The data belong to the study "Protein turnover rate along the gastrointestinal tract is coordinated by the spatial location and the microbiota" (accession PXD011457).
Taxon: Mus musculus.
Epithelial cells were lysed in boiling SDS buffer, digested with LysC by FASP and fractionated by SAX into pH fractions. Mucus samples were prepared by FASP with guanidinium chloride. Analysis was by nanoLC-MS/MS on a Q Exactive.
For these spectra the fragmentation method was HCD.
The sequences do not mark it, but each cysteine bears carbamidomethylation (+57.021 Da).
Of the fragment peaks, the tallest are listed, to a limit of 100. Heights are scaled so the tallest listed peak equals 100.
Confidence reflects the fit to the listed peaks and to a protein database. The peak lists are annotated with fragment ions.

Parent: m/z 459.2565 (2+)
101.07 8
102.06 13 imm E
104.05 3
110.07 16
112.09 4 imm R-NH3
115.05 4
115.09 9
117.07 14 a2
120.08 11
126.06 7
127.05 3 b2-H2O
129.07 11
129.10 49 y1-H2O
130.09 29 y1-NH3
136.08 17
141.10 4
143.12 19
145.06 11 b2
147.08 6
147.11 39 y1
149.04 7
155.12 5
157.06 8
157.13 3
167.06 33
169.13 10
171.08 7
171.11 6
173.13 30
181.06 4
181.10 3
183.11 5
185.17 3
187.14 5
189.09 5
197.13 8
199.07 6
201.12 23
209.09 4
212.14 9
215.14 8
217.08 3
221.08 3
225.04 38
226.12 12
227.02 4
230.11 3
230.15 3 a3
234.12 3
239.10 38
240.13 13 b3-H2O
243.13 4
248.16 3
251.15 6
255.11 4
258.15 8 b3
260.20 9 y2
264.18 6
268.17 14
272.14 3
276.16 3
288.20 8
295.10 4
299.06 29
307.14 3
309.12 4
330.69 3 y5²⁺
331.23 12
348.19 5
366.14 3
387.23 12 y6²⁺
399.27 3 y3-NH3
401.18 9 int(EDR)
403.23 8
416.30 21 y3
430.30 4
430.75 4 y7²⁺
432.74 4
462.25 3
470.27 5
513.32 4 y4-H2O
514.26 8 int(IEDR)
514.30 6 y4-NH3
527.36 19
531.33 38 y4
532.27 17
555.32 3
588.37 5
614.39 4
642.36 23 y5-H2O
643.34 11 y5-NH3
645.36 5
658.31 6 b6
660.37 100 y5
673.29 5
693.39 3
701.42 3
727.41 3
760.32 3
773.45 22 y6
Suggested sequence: GSIEDRLK
Conf.: confident
Also possible: n/a
Modified residues: none | Molecular formula: C38H68N12O14 | Monoisotopic mass: 916.4978 Da | Precursor error: +0.7 ppm | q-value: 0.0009 | Precursor neutral mass: 916.498 Da | Residues whose order the peaks leave open: none